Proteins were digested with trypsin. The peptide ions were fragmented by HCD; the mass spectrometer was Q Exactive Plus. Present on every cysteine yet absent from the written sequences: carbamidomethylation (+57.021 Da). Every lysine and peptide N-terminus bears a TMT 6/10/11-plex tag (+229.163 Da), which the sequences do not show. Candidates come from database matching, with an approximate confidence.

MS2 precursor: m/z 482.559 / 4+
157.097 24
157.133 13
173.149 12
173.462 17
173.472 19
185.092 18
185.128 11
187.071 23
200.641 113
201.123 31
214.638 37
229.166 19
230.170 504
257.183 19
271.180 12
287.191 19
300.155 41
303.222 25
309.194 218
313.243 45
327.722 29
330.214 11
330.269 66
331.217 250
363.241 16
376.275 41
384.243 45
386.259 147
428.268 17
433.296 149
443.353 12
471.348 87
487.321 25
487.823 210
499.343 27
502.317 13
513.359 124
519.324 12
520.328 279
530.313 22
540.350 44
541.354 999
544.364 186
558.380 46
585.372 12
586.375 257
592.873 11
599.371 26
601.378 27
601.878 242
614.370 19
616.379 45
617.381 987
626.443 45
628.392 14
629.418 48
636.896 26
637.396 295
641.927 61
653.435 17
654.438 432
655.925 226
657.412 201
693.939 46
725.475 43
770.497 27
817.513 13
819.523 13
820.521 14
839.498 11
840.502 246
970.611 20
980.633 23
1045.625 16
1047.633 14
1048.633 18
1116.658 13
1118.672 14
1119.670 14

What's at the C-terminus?
The residue is lysine (K).

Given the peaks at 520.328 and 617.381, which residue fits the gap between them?
It works out to 97.053, which fits proline (P) (residue mass 97.053).

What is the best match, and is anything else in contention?
TPLLADLKPSGK (confidence 99%)

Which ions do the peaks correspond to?
157.10 int(PS-CO)
157.13 int(LA-CO)
185.09 int(PS)
185.13 int(LA)
187.07 int(AD)
230.17 intact tag
300.16 int(LAD)
303.22 a1
309.19 y4++
331.22 b1
376.28 y1
428.27 b2
433.30 y2
443.35 int(LK-CO)
471.35 int(LK)
487.82 y5++
502.32 y3-H2O
513.36 a3
520.33 y3
541.35 b3
544.36 y6++
586.38 int(DLK)
592.87 y7-H2O++
599.37 y4-H2O
601.88 y7++
617.38 y4
626.44 a4
628.39 y8-H2O++
637.40 y8++
654.44 b4
655.93 b8++
657.41 int(ADLK)
693.94 y9++
725.48 b5
840.50 b6

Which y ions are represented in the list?
y1, y2, y3, y4, y5, y6, y7, y8 and y9.

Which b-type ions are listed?
b1, b2, b3, b4, b5, b6 and b8.

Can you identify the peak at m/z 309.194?
m/z 309.194 is due to y4++, that is, the last 4 residues (PSGK), charge 2+.